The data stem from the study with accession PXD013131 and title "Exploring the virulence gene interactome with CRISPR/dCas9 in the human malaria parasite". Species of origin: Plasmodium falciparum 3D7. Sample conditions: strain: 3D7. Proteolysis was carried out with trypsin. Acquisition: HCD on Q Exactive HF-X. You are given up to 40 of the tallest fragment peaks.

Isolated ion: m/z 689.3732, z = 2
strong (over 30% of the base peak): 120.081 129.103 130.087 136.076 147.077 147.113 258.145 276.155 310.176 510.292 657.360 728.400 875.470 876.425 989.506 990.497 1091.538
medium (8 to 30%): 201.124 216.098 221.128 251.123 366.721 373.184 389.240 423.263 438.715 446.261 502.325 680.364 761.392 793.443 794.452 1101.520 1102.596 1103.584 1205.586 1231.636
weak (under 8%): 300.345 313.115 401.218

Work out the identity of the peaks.
147.113 is y1 +K, 276.155 is y2 +E, 389.240 is y3 +L, 502.325 is y4 +I, 373.184 is b3 +RTD, 761.392 is b6 +FLQ, 876.425 is b7 +D, 438.715 is b7^2, 989.506 is b8 +I, 1102.596 is b9 +L, 1231.636 is b10 +E, 129.103 is y1-H2O, 130.087 is y1-NH3, 258.145 is y2-H2O, 680.364 is precursor-H2O^2, 120.081 is immonium F

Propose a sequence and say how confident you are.
RTDFLQDILEK (confidence 0.99)